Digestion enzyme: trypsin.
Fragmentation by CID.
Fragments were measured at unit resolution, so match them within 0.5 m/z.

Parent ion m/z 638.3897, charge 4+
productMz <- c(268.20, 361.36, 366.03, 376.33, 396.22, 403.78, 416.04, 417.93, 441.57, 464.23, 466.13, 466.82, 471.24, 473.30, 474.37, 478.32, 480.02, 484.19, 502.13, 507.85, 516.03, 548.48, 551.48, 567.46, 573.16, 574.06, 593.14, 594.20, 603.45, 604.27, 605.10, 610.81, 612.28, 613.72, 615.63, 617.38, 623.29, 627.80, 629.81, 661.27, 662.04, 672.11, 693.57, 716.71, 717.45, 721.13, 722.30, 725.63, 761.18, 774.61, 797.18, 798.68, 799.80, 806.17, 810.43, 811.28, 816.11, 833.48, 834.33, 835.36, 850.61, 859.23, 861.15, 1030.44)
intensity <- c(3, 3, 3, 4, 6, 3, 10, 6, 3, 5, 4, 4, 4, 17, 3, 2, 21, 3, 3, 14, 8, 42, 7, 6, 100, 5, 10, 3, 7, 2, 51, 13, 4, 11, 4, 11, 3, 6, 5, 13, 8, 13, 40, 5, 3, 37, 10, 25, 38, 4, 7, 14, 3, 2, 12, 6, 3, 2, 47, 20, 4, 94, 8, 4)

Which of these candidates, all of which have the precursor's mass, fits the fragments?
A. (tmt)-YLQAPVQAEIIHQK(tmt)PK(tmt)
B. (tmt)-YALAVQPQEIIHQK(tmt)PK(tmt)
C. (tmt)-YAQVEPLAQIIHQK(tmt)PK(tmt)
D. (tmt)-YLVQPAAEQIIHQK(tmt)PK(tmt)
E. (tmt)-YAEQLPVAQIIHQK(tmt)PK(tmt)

Answer: E

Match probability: 0.99
Fragment matches: [(376.33, "y1+"), (416.04, "y3++"), (464.23, "b2+"), (473.30, "y2+"), (474.37, "y2+ iso1"), (480.02, "y4++"), (507.85, "y9+++"), (548.48, "y5++"), (573.16, "y11+++"), (593.14, "b3+"), (594.20, "b3+ iso1"), (605.10, "y6++"), (610.81, "y12+++"), (661.27, "y7++"), (672.11, "b10++"), (693.57, "b14+++"), (721.13, "b4+"), (722.30, "b4+ iso1"), (725.63, "y8++"), (761.18, "y9++"), (810.43, "y10++"), (834.33, "b5+"), (835.36, "b5+ iso1"), (859.23, "y11++"), (861.15, "b13++"), (1030.44, "b7+")]